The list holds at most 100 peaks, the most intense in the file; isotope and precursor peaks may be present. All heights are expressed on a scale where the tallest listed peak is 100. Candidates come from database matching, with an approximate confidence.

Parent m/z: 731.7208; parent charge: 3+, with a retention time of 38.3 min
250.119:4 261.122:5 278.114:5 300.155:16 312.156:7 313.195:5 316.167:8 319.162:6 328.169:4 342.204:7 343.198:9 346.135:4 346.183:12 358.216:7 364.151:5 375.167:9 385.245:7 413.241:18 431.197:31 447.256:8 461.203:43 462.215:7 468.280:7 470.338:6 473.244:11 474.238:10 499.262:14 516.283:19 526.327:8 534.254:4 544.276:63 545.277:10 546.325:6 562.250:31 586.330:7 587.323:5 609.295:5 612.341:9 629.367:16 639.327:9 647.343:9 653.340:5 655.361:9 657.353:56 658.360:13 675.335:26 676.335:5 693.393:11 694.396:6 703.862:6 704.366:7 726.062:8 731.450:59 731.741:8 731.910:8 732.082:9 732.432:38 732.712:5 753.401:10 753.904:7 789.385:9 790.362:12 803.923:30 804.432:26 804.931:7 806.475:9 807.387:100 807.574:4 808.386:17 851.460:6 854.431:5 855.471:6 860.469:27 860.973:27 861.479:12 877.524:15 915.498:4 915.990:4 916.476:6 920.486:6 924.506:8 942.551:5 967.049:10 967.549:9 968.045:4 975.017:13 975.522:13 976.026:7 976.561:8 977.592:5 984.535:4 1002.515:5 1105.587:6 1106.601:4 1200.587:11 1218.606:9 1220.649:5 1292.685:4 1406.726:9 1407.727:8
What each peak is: 803.923 y15++, 860.973 y16++ isotope, 860.469 y16++, 804.432 y15++ isotope, 413.241 int. EVAL, 300.155 int. EVA, 877.524 y8, 975.017 y18++, 975.522 y18++ isotope, 346.183 b3, 861.479 y16++ 2nd isotope, 693.393 y6, 474.238 b4, 753.401 y14++, 1406.726 y13, 343.198 int. LTQ, 806.475 y7, 924.506 y17++, 1407.727 y13 isotope, 447.256 y4, 804.931 y15++ 2nd isotope, 704.366 y13++ isotope, 976.026 y18++ 2nd isotope, 753.904 y14++ isotope, 694.396 y6 isotope, 546.325 y5, 319.162 y3, 851.460 y16-H2O++, 703.862 y13++, 1220.649 y11, 587.323 b5, 915.498 y17-H2O++, 328.169 b3-H2O
Possible peptides:
  MLTQLTVDADEVALFVKDGK | 99%
PTMs: none; Elemental formula: C97H161N23O32S; Precursor error: +0.3 ppm; Matched intensity: 29%; Bond coverage: 13 of 19; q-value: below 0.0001; Neutral mass: 2192.141 Da; Order not fixed by the main ion series: M1-L2, D8-A9, D10-V12, D18-K20

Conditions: Sample from Myxococcus xanthus. Cells with biotin 100 µM and cephalexin 35 µg/ml for 4 h; RIPA lysis, streptavidin bead enrichment, on-bead trypsin digest, C18 desalting; nanoLC C18 40 min gradient, Orbitrap Exploris 480, data-dependent acquisition. Protease used: trypsin. Fragmentation: HCD; instrument: Orbitrap Exploris 480.